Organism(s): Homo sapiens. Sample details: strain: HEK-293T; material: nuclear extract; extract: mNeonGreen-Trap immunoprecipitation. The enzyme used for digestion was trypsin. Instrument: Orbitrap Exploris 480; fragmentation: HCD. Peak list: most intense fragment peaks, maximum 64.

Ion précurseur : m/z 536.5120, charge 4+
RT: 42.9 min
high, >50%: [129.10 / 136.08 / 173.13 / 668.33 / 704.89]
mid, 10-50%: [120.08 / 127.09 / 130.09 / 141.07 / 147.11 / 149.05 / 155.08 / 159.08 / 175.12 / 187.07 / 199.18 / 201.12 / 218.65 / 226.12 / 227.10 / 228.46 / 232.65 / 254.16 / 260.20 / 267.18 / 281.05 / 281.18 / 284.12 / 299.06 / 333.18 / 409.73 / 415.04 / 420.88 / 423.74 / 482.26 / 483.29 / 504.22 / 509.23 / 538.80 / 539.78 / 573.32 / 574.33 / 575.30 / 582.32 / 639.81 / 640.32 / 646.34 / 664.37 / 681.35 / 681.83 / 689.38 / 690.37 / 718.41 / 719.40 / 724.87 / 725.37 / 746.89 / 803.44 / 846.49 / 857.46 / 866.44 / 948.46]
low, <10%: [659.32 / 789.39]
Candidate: ADPQGPELGEACEKGNMLKR - 0.99
Formula: C88H147N27O31S2; Calculated mass: 2142.0198 Da; Precursor mass error: -0.4 ppm; Bond coverage: 12 of 19; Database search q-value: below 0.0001; From protein: Zinc finger protein 35 (ZNF35, P13682); Species: Homo sapiens; Neutral mass: 2142.019 Da; Residues whose order the peaks leave open: A1-D2, G5-P6, C12-E13, G15-K19
Peak assignments:
159.08 → a2
175.12 → y1
187.07 → b2
284.12 → b3
509.23 → int. PQGPE
539.78 → y9++
575.30 → y10++
639.81 → y11++
640.32 → y11++ iso1
659.32 → y12-H2O++
668.33 → y12++
718.41 → y6
724.87 → y13++
789.39 → y14++
846.49 → y7
866.44 → y16++